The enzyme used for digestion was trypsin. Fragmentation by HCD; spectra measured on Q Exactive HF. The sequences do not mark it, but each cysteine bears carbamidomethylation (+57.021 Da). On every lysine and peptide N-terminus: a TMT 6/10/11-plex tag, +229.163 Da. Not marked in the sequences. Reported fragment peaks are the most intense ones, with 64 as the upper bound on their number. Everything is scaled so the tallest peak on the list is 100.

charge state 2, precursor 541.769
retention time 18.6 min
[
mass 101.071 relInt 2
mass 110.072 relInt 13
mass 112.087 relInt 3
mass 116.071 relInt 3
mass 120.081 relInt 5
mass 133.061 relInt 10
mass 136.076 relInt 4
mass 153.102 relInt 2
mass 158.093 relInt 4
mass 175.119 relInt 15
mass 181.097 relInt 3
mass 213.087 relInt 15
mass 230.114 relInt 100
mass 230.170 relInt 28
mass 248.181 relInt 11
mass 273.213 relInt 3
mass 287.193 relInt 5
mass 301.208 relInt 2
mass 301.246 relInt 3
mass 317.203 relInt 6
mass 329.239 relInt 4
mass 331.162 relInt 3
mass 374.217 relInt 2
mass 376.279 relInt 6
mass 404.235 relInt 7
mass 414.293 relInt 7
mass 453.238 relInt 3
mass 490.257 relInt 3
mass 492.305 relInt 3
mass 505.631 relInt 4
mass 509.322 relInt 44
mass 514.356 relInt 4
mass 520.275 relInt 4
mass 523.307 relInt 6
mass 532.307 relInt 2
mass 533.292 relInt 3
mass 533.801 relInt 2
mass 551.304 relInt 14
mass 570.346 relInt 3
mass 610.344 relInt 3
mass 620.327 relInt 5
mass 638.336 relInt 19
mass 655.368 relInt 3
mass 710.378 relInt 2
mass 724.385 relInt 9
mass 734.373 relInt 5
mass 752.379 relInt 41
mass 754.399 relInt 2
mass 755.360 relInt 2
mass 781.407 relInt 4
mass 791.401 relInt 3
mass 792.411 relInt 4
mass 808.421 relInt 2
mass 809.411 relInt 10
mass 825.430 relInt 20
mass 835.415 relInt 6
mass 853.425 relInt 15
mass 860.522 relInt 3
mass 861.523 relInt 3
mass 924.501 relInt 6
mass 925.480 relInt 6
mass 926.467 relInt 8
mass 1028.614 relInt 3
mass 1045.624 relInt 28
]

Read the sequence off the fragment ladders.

Since the precursor at m/z 541.769 has charge 2+, its neutral mass is 1081.523 Da.

Stepping through the y ions from the C-terminus, beginning from water plus a proton (19.018):
y1 133.061: +114.043 = N
y2 230.114: +97.053 = P
y3 331.162: +101.048 = T
From the last y ion to the whole peptide (MH+): 751.37 = unidentified residues

b ions: N-terminus first, starting mass one proton (1.007):
b1 317.203: +316.196 = S with the terminal +229.16
b2 404.235: +87.032 = S
b3 551.304: +147.069 = F
b4 638.336: +87.032 = S
b5 752.379: +114.043 = N
b6 853.425: +101.046 = T
From: last b ion; to: whole peptide (MH+ - H2O); difference: 211.10 = perhaps N + P (order unknown)

Peptide: SSFSNTPN | calculated mass: 1081.524 Da.

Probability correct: 99%
Fragment ions:
  120.08 imm(F)
  133.06 y1
  213.09 y2-NH3
  230.11 y2
  230.17 whole tag
  317.20 b1
  331.16 y3
  404.24 b2
  523.31 a3
  533.29 b3-H2O
  551.30 b3
  610.34 a4
  620.33 b4-H2O
  638.34 b4
  724.39 a5
  734.37 b5-H2O
  752.38 b5
  825.43 a6
  835.42 b6-H2O
  853.43 b6